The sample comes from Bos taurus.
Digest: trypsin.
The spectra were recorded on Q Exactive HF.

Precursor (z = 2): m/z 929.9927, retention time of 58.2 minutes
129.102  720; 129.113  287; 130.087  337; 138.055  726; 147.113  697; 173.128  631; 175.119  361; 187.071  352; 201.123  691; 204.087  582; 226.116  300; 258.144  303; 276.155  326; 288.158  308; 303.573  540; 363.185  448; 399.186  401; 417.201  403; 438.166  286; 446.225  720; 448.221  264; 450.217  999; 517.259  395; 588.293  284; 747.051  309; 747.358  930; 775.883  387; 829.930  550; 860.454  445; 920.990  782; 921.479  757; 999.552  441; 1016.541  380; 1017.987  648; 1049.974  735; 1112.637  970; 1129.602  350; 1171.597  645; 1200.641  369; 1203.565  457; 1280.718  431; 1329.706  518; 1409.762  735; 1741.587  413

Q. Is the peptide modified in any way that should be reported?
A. No, there is none to report.

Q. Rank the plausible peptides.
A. SLSELEALRLPAESSEK, probability 0.99

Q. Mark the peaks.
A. 129.102 [y1-H2O]; 129.113 [imm R]; 130.087 [y1-NH3]; 147.113 [y1]; 173.128 [a2]; 201.123 [b2]; 258.144 [y2-H2O]; 276.155 [y2]; 288.158 [b3]; 363.185 [y3]; 399.186 [b4-H2O]; 417.201 [b4]; 450.217 [y4]; 747.358 [y7]; 829.930 [y15++]; 920.990 [precursor-H2O++]; 921.479 [precursor-NH3++]; 999.552 [b9]; 1016.541 [y9]; 1112.637 [b10]; 1129.602 [y10]; 1200.641 [y11]; 1280.718 [b12]; 1329.706 [y12]; 1409.762 [b13]

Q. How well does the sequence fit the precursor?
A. +1.3 ppm, based on a calculated m/z of 929.9915.